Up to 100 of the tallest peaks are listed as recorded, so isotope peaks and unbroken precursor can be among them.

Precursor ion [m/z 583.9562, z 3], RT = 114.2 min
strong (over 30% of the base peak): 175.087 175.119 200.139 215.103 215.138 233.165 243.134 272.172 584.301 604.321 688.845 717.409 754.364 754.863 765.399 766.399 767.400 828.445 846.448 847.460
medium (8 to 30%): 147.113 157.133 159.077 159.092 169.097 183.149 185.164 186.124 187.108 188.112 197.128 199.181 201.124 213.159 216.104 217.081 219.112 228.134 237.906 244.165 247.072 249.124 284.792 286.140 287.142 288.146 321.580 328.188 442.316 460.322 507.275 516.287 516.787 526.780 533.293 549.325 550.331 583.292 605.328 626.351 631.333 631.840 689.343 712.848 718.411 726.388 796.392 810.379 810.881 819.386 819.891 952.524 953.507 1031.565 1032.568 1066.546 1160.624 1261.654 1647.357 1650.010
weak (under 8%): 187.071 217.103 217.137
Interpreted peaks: 175.119 = y1 | 604.321 = y5 | 717.409 = y6 | 846.448 = y7 | 1031.565 = y8 | 516.287 = y8 2+ | 1261.654 = y10 | 631.333 = y10 2+ | 688.845 = y11 2+ | 754.364 = y12 2+ | 243.134 = b2 | 288.146 = y2-H2O | 828.445 = y7-H2O | 810.379 = y13-NH3 2+ | 215.138 = a2 | 200.139 = NL-CO internal | 217.081 = DT internal | 228.134 = NL internal | 516.787 = y8 2+ isotope | 605.328 = y5 isotope | 631.840 = y10 2+ isotope | 689.343 = y11 2+ isotope | 718.411 = y6 isotope | 754.863 = y12 2+ isotope | 810.881 = y13-NH3 2+ isotope | 1032.568 = y8 isotope
ID: IEMDTEK[Carbamidomethyl]ELANLMR (90%)
PTMs: carbamidomethylation on K7; Formula: C72H124N20O26S2; Monoisotopic mass: 1748.8437 Da; Matched intensity: 44%; Backbone bonds with an ion: 8 of 13; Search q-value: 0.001; Neutral mass: 1748.847 Da; Order not fixed by the main ion series: I1-E2, T5-E6, A10-M13

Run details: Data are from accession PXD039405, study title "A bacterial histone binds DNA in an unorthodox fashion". Sample conditions: organism: Bdellovibrio bacteriovorus; material: cells; extract: whole cell extract; method: Q Exactive, HCD, 120 min gradient. Digestion was done with trypsin. These are HCD spectra.